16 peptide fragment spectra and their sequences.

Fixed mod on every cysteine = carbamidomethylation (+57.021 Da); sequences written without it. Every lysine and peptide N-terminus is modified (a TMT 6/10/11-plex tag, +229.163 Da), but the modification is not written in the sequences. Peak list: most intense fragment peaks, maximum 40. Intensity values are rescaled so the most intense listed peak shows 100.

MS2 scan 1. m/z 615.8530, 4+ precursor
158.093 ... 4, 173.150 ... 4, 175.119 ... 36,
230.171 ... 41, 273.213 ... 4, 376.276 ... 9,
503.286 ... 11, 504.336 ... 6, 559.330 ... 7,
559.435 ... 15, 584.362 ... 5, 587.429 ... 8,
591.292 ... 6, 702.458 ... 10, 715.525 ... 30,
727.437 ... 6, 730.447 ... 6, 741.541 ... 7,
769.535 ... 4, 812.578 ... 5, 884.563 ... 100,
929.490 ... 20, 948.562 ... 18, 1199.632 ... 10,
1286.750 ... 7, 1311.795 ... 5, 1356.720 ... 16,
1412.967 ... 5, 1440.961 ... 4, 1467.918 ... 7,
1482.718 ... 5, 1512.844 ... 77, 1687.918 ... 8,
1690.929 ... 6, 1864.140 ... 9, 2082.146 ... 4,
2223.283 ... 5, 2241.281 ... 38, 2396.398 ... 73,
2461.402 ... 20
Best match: KM[Oxidation]VDPEKPQLGMIDR [very likely, 90%]
Mods: oxidation on M2 | Mass error: -0.8 ppm | Backbone bonds with an ion: 6 of 14 | Order taken from the database: M2-D4, P5-E6, P8-L10, G11-D14
Matched peaks:
- y1, 175.119
- y5, 591.292
- y8, 929.490
- y9, 1286.750
- y11, 1512.844
- b1, 587.429
- b4, 948.562
- y1-17, 158.093
- b3-64, 769.535
- b4-64, 884.563
- b7-64, 1467.918
- a1, 559.435
- PEK internal, 584.362
- tag ion, 230.171

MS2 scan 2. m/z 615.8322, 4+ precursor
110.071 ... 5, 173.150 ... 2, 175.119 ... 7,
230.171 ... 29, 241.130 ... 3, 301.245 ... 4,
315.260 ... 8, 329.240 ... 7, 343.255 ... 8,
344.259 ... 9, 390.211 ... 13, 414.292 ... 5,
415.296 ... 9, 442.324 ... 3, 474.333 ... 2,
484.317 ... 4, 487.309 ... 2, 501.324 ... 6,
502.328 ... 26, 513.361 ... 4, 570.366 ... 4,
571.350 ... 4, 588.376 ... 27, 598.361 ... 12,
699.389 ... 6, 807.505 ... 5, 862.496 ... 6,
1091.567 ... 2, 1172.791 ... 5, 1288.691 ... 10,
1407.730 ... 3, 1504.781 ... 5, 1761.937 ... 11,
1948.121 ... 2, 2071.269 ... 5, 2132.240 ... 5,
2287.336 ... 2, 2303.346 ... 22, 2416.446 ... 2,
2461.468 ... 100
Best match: SLGPDTRPPECVDQKFR [very likely, 90%]
Mods: only the fixed ones | Mass error: +0.0 ppm | Backbone bonds with an ion: 6 of 16 | Order taken from the database: S1-G3, P4-D5, T6-R7, P9-D13, Q14-F16
Matched peaks:
- y1, 175.119
- y4, 807.505
- y9, 1407.730
- y10, 1504.781
- y12, 1761.937
- b3, 487.309
- b5, 699.389
- tag ion, 230.171

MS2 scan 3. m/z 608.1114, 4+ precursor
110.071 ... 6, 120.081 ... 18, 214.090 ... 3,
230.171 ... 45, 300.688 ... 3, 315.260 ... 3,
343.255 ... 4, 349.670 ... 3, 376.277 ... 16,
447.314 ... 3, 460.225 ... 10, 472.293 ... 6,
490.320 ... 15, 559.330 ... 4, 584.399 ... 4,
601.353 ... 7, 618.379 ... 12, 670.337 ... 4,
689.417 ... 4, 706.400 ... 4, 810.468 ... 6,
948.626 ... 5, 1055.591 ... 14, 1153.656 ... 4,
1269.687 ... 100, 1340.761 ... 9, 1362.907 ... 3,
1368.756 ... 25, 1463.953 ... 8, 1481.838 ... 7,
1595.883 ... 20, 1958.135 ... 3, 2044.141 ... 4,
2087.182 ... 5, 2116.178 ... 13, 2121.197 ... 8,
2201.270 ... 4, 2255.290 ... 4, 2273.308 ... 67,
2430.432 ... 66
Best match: LESFMETGKGASKK [very likely, 90%]
Mods: only the fixed ones | Mass error: -0.3 ppm | Backbone bonds with an ion: 8 of 13 | Order taken from the database: M5-E6, G8-K9, G10-K13
Matched peaks:
- y1, 376.277
- y5, 948.626
- y7, 1362.907
- y8, 1463.953
- y12, 1958.135
- y13, 2087.182
- b1, 343.255
- b2, 472.293
- b3, 559.330
- b4, 706.400
- a1, 315.260
- immonium F, 120.081
- tag ion, 230.171

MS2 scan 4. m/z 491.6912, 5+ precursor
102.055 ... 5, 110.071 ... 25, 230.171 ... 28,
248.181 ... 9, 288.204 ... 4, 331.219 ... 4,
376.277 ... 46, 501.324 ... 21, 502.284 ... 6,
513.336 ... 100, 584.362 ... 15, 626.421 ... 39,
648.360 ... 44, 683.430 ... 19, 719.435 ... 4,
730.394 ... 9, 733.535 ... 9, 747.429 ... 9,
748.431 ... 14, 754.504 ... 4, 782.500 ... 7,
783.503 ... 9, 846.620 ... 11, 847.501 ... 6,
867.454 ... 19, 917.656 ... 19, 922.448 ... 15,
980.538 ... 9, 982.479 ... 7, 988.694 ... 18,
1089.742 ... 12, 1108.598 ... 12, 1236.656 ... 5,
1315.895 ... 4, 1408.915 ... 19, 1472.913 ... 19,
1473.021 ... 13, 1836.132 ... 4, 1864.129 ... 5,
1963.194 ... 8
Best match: SGQVEHLQQETAALKK [near certain, 99%]
Mods: only the fixed ones | Mass error: -0.6 ppm | Backbone bonds with an ion: 12 of 15 | Order taken from the database: S1-Q3, V4-E5
Matched peaks:
- y1, 376.277
- y2, 733.535
- y3, 846.620
- y4, 917.656
- y5, 988.694
- y6, 1089.742
- b3, 502.284
- b5, 730.394
- b6, 867.454
- b7, 980.538
- b8, 1108.598
- b9, 1236.656
- immonium E, 102.055
- immonium H, 110.071
- tag ion, 230.171

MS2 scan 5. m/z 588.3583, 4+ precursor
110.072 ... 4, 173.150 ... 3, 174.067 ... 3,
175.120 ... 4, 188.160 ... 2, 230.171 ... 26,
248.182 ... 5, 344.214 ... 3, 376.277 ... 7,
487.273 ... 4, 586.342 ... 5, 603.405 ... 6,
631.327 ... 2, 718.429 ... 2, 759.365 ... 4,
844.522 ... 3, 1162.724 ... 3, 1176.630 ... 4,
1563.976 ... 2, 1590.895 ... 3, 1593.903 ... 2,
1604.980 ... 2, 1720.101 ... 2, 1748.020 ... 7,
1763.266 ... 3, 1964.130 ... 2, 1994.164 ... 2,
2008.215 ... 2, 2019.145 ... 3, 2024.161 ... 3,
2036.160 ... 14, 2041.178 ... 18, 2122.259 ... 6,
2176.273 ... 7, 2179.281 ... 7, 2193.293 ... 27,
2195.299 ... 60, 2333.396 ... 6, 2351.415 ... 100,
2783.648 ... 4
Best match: NASESKLSKDNLK [very likely, 90%]
Mods: only the fixed ones | Mass error: +0.1 ppm | Backbone bonds with an ion: 6 of 12 | Order taken from the database: A2-E4, S5-L7, S8-K9, N11-L12
Matched peaks:
- y1, 376.277
- y3, 603.405
- y4, 718.429
- y6, 1162.724
- y9, 1720.101
- b1, 344.214
- b4, 631.327
- b10, 1748.020
- b7-17(2+), 586.342
- tag ion, 230.171

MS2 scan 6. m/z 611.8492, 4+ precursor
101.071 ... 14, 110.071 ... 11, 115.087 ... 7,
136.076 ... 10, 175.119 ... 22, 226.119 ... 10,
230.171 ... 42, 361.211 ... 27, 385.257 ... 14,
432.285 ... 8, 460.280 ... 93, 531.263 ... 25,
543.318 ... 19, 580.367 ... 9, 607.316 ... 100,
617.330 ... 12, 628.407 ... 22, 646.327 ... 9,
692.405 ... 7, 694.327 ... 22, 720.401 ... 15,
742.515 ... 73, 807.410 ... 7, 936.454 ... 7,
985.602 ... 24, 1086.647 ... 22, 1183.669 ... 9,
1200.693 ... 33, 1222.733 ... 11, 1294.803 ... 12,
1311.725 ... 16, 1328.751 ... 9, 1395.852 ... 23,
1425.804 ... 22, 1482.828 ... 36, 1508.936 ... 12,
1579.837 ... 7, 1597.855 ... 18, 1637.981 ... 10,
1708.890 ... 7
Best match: ADDYIEITGAGGKKYR [very likely, 90%]
Mods: only the fixed ones | Mass error: -0.1 ppm | Backbone bonds with an ion: 7 of 15 | Order taken from the database: A1-D3, G9-Y15
Matched peaks:
- y1, 175.119
- y8, 1294.803
- y9, 1395.852
- y10, 1508.936
- y11, 1637.981
- b3, 531.263
- b4, 694.327
- b5, 807.410
- b6, 936.454
- immonium Y, 136.076
- tag ion, 230.171

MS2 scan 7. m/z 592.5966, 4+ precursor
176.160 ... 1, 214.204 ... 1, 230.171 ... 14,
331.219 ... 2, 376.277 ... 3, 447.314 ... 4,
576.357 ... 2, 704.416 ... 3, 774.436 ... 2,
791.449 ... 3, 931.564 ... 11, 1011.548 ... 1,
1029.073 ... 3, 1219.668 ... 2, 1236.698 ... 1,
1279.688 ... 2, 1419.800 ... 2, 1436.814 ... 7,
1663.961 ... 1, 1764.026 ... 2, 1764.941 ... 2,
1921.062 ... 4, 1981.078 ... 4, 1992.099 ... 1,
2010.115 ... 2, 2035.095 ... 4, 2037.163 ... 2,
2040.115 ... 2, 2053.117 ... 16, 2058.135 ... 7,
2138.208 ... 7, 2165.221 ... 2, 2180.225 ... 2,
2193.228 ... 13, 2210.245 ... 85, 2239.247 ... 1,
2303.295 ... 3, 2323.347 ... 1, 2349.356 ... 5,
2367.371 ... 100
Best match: TQKDSSNKSGAEAK [very likely, 90%]
Mods: only the fixed ones | Mass error: -0.2 ppm | Backbone bonds with an ion: 8 of 13 | Order taken from the database: Q2-D4, S5-N7, G10-A11
Matched peaks:
- y1, 376.277
- y2, 447.314
- y3, 576.357
- y5, 704.416
- y6, 791.449
- y10, 1436.814
- y13, 2037.163
- b1, 331.219
- b4, 931.564
- b7, 1219.668
- b9, 1663.961
- b12, 1921.062
- b13, 1992.099
- y10-17, 1419.800
- prec, 2367.371
- tag ion, 230.171

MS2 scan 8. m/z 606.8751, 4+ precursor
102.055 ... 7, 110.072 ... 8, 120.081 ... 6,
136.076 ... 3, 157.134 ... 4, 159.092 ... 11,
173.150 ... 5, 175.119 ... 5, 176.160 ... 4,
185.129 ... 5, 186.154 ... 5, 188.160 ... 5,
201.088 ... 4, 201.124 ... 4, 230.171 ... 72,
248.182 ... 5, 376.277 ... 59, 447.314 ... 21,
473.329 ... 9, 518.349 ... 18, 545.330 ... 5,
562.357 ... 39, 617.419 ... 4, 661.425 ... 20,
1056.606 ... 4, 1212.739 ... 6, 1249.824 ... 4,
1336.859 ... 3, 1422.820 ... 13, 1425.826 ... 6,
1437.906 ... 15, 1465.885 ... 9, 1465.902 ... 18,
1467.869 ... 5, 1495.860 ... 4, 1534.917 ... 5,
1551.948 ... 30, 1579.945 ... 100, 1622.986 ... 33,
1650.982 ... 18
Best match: AKYKASENAIVWK [near certain, 99%]
Mods: only the fixed ones | Mass error: +0.0 ppm | Backbone bonds with an ion: 8 of 12 | Order taken from the database: A1-A5
Matched peaks:
- y1, 376.277
- y2, 562.357
- y3, 661.425
- b5, 1249.824
- b6, 1336.859
- b7, 1465.902
- b8, 1579.945
- b9, 1650.982
- y2-17, 545.330
- a7, 1437.906
- a8, 1551.948
- a9, 1622.986
- prec(2+), 1212.739
- AI-28 internal, 157.134
- AI internal, 185.129
- immonium E, 102.055
- immonium Y, 136.076
- immonium W, 159.092
- tag ion, 230.171

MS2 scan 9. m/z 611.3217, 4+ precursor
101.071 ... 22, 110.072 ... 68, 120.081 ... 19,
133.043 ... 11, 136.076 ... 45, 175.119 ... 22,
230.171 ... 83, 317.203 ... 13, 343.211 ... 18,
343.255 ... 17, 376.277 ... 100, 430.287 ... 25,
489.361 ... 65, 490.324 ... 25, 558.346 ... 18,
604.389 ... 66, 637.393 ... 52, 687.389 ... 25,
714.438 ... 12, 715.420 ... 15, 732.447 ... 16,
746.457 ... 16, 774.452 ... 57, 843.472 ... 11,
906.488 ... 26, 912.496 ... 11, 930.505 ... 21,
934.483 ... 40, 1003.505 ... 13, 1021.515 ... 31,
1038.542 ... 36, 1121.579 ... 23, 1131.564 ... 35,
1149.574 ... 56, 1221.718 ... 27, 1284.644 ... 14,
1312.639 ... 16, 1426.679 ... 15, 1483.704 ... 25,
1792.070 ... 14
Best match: LFFHCSQYNGNLQDLK [near certain, 99%]
Mods: only the fixed ones | Mass error: +0.4 ppm | Backbone bonds with an ion: 14 of 15 | Order taken from the database: N11-L12
Matched peaks:
- y1, 376.277
- y2, 489.361
- y3, 604.389
- y4, 732.447
- b1, 343.255
- b2, 490.324
- b3, 637.393
- b4, 774.452
- b5, 934.483
- b6, 1021.515
- b7, 1149.574
- b8, 1312.639
- b9, 1426.679
- b10, 1483.704
- y4-18, 714.438
- y4-17, 715.420
- b6-18, 1003.505
- b7-18, 1131.564
- a4, 746.457
- a5, 906.488
- a7, 1121.579
- a8, 1284.644
- immonium Q, 101.071
- immonium H, 110.072
- immonium F, 120.081
- immonium C(cam), 133.043
- immonium Y, 136.076
- tag ion, 230.171

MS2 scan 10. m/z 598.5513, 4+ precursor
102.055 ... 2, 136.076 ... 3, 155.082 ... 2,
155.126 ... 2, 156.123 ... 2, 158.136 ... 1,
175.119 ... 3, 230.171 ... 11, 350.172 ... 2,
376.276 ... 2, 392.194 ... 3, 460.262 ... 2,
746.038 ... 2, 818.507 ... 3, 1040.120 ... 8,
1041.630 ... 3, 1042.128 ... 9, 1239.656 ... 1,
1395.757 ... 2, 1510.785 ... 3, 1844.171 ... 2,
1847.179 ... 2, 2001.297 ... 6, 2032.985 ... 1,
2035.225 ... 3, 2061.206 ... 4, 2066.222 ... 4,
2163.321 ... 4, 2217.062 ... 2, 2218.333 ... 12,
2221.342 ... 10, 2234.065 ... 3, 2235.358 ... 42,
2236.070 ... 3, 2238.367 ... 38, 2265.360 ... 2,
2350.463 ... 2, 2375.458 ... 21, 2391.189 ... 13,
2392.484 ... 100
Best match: ETYEEDREYESQAKR [very likely, 90%]
Mods: only the fixed ones | Mass error: +0.2 ppm | Backbone bonds with an ion: 7 of 14 | Order taken from the database: Y3-E5, E8-E10, S11-K14
Matched peaks:
- y1, 175.119
- y5, 818.507
- y8, 1239.656
- y9, 1395.757
- y10, 1510.785
- y14, 2032.985
- b2, 460.262
- b14, 2217.062
- prec, 2391.189
- immonium E, 102.055
- immonium Y, 136.076
- tag ion, 230.171

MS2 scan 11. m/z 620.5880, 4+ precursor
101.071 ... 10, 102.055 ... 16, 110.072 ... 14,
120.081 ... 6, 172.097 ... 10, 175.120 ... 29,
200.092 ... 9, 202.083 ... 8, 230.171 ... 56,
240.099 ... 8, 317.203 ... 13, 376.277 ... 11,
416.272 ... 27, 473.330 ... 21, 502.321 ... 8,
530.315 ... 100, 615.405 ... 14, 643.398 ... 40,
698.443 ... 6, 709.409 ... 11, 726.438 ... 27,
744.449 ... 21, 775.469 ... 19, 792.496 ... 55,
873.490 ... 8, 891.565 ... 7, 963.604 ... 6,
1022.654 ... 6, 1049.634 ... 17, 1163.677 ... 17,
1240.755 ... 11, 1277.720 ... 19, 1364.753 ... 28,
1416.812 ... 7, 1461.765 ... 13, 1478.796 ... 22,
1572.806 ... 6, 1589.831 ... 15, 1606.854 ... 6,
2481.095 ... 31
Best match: SVNLTEQNSNNSAVPYKR [near certain, 99%]
Mods: only the fixed ones | Mass error: -0.1 ppm | Backbone bonds with an ion: 14 of 17 | Order taken from the database: S12-A13, P15-K17
Matched peaks:
- y1, 175.120
- y4, 792.496
- y5, 891.565
- y7, 1049.634
- y8, 1163.677
- y9, 1277.720
- y10, 1364.753
- y11, 1478.796
- y12, 1606.854
- b1, 317.203
- b2, 416.272
- b3, 530.315
- b4, 643.398
- b5, 744.449
- b6, 873.490
- y4-17, 775.469
- y11-17, 1461.765
- y12-17, 1589.831
- b5-18, 726.438
- a3, 502.321
- a4, 615.405
- NS internal, 202.083
- immonium Q, 101.071
- immonium E, 102.055
- tag ion, 230.171

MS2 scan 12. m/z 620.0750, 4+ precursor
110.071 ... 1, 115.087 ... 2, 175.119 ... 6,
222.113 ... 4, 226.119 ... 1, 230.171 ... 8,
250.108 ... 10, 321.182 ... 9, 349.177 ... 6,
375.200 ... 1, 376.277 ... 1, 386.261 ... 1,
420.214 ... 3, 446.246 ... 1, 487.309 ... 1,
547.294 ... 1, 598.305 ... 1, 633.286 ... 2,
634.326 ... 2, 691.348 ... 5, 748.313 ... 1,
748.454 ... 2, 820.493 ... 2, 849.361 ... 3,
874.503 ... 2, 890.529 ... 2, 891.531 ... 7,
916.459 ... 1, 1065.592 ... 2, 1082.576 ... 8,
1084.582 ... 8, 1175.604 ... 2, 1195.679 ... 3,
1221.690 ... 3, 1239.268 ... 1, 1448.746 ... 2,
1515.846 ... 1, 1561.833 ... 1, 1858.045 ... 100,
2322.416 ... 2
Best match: SETSGPQIKELTDEEAER [very likely, 90%]
Mods: only the fixed ones | Mass error: +0.4 ppm | Backbone bonds with an ion: 12 of 17 | Order taken from the database: S1-E2, P6-Q7, K9-E10, A16-E17
Matched peaks:
- y1, 175.119
- y3, 375.200
- y5, 633.286
- y6, 748.313
- y7, 849.361
- y10, 1448.746
- y11, 1561.833
- b2, 446.246
- b3, 547.294
- b4, 634.326
- b5, 691.348
- b7, 916.459
- b10, 1515.846
- tag ion, 230.171

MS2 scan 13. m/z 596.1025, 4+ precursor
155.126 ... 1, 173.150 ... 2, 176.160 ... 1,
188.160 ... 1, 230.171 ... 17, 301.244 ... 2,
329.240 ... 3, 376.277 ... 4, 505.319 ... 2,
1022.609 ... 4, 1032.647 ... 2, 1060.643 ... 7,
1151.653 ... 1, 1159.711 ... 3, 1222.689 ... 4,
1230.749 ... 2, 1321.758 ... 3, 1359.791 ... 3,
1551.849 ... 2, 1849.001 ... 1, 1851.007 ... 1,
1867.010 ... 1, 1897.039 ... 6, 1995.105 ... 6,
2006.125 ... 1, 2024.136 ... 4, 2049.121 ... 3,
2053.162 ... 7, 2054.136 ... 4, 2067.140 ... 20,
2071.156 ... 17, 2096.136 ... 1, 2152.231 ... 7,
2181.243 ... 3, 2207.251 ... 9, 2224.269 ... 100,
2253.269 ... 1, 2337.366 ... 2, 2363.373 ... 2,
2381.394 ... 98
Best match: VGSKTEVAECKEK [very likely, 90%]
Mods: only the fixed ones | Mass error: +0.1 ppm | Backbone bonds with an ion: 8 of 12 | Order taken from the database: G2-K4, T5-E6, C10-K11
Matched peaks:
- y1, 376.277
- y2, 505.319
- y4, 1022.609
- y5, 1151.653
- y6, 1222.689
- y7, 1321.758
- y9, 1551.849
- y12, 2053.162
- b1, 329.240
- b6, 1060.643
- b7, 1159.711
- b8, 1230.749
- b9, 1359.791
- b12, 2006.125
- a1, 301.244
- a6, 1032.647
- prec, 2381.394
- tag ion, 230.171

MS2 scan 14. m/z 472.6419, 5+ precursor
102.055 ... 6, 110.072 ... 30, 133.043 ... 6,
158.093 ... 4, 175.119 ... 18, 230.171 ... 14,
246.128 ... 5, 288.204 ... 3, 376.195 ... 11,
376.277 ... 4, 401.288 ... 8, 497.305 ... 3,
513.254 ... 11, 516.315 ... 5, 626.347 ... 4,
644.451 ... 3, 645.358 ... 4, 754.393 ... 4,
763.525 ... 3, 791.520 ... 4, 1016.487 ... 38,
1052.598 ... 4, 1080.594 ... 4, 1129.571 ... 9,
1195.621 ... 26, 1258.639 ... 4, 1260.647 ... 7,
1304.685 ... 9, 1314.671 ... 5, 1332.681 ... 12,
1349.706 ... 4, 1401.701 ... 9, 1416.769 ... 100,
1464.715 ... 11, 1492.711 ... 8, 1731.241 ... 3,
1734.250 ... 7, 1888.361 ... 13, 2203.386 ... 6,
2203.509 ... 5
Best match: GKFCEDHCILQHSNR [near certain, 99%]
Mods: only the fixed ones | Mass error: +0.2 ppm | Backbone bonds with an ion: 10 of 14 | Order taken from the database: G1-K2, C4-E5, L10-Q11, S13-N14
Matched peaks:
- y1, 175.119
- y3, 376.195
- y4, 513.254
- y6, 754.393
- b2, 644.451
- b3, 791.520
- b5, 1080.594
- b6, 1195.621
- b7, 1332.681
- b8, 1492.711
- y1-17, 158.093
- b7-18, 1314.671
- a3, 763.525
- a5, 1052.598
- a7, 1304.685
- a8, 1464.715
- immonium E, 102.055
- immonium H, 110.072
- immonium C(cam), 133.043
- tag ion, 230.171

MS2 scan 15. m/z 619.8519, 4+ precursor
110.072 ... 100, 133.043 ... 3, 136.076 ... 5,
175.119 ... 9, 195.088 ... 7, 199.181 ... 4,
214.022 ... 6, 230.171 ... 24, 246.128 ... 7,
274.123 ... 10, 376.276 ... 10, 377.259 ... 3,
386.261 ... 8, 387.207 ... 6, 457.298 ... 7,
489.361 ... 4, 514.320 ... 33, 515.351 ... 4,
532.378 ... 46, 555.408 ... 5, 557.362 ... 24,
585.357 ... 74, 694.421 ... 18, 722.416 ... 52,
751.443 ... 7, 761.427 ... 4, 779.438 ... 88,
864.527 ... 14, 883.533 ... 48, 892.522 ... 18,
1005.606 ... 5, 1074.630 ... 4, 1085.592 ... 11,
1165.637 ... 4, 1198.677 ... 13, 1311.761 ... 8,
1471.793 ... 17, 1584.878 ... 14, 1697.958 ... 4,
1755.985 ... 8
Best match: GVAGAHGLLCLLSDHVDKR [near certain, 99%]
Mods: only the fixed ones | Mass error: -0.0 ppm | Backbone bonds with an ion: 14 of 18 | Order taken from the database: G1-V2, S13-D14, H15-D17
Matched peaks:
- y1, 175.119
- y2, 532.378
- y5, 883.533
- y7, 1085.592
- y8, 1198.677
- y9, 1311.761
- y10, 1471.793
- y11, 1584.878
- y12, 1697.958
- b2, 386.261
- b3, 457.298
- b4, 514.320
- b5, 585.357
- b6, 722.416
- b7, 779.438
- b8, 892.522
- b9, 1005.606
- b10, 1165.637
- y2-17, 515.351
- b7-18, 761.427
- a5, 557.362
- a6, 694.421
- a7, 751.443
- a8, 864.527
- HG internal, 195.088
- LC-28 internal, 246.128
- LC internal, 274.123
- LLC internal, 387.207
- immonium H, 110.072
- immonium C(cam), 133.043
- tag ion, 230.171

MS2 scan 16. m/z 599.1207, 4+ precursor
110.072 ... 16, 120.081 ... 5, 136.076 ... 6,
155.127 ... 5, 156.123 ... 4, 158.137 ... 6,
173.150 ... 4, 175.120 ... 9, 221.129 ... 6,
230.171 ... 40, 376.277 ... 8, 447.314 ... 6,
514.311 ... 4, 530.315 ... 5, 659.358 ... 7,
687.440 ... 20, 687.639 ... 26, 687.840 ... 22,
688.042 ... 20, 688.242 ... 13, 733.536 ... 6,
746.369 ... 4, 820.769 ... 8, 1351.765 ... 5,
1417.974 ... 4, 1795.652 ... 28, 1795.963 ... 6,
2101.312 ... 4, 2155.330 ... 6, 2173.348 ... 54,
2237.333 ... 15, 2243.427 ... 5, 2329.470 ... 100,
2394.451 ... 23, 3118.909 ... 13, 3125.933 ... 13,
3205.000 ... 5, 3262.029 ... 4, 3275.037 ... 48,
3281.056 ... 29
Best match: GTAAEM[Oxidation]VAVKLDKK [very likely, 90%]
Mods: oxidation on M6 | Mass error: +0.1 ppm | Backbone bonds with an ion: 5 of 13 | Order taken from the database: G1-A4, M6-A8, V9-D12
Matched peaks:
- y1, 376.277
- y2, 733.536
- y6, 1417.974
- b4, 530.315
- b5, 659.358
- tag ion, 230.171

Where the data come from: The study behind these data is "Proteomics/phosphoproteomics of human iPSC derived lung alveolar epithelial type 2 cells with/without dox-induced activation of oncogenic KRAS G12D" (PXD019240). Derived from Homo sapiens. The digesting enzyme was trypsin. The instrument used was Q Exactive HF-X. Charge deconvolution was applied to those fragments whose charge was readable.